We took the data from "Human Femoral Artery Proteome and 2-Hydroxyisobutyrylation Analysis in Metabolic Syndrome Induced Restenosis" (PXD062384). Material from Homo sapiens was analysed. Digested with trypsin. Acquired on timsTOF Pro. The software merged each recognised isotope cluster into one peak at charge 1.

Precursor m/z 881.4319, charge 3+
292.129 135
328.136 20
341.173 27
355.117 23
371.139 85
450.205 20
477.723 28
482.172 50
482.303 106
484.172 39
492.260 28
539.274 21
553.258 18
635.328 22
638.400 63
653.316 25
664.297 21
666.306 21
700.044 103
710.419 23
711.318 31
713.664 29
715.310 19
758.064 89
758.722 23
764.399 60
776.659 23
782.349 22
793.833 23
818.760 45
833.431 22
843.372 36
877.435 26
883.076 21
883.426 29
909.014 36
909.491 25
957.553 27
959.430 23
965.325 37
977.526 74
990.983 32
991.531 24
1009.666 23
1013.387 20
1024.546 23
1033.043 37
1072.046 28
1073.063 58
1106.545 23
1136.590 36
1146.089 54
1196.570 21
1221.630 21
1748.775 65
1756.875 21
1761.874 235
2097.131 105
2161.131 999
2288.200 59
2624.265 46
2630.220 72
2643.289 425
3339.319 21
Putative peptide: CSYQP[Oxidation]TMEGVHTVHVTFAGVPIPR
Match confidence: 40%
Other possibilities: CSYQPTM[Oxidation]EGVHTVHVTFAGVPIPR - 10%
Neutral mass: 2641.274 Da
Fragment ions, assuming the first: 482.30 is y4+; 638.40 is y6+; 957.55 is y9+; 1024.55 is y19++; 2161.13 is y20+; 482.17 is b4+; 1013.39 is b9+; 793.83 is b14++; 843.37 is b15++; 1072.05 is y20-H2O++; 1136.59 is y21-NH3++